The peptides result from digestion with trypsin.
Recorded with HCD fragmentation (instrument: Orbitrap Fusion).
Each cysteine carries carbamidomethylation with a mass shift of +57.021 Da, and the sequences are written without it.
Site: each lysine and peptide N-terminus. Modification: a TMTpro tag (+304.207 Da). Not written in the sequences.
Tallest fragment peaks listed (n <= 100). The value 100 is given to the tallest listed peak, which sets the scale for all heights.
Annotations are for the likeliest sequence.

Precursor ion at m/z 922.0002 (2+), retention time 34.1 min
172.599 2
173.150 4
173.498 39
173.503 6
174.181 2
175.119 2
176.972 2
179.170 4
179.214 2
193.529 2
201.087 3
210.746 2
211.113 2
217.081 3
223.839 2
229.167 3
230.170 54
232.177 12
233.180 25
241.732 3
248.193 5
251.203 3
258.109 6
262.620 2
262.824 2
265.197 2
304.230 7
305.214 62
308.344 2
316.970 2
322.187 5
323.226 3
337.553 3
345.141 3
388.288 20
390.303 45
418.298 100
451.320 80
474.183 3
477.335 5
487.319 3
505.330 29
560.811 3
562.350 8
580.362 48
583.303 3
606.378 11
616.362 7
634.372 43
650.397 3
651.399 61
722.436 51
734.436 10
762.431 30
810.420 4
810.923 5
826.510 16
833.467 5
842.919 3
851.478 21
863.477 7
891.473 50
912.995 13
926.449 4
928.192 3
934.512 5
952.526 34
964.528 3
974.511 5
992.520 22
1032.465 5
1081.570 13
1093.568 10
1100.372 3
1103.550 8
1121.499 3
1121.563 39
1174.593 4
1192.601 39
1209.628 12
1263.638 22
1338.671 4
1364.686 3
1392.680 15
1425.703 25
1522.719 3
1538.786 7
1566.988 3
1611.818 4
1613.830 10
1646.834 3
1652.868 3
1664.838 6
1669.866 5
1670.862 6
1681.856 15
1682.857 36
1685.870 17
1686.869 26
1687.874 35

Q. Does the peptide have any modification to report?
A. No reportable modification.

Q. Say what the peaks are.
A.
mz,ion
451.320,y1 +K
580.362,y2 +E
651.399,y3 +A
722.436,y4 +A
851.478,y5 +E
952.526,y6 +T
1081.570,y7 +E
1209.628,y8 +Q
1338.671,y9 +E
1425.703,y10 +S
418.298,b1 +L
505.330,b2 +S
634.372,b3 +E
762.431,b4 +Q
891.473,b5 +E
992.520,b6 +T
1121.563,b7 +E
1192.601,b8 +A
1263.638,b9 +A
1392.680,b10 +E
562.350,y2-H2O
833.467,y5-H2O
934.512,y6-H2O
487.319,b2-H2O
616.362,b3-H2O
974.511,b6-H2O
1103.550,b7-H2O
1174.593,b8-H2O
390.303,a1
477.335,a2
606.378,a3
734.436,a4
863.477,a5
964.528,a6
1093.568,a7
1364.686,a10
912.995,p-H2O^2
201.087,internal EA
217.081,internal SE
258.109,internal EQ
345.141,internal SEQ
474.183,internal SEQE
305.214,intact tag

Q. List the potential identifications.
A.
1) LSEQETEAAEK (confidence 99%)

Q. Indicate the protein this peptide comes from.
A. Neuronal vesicle trafficking-associated protein 1 (Nsg1, P02683), residues 173 to 183.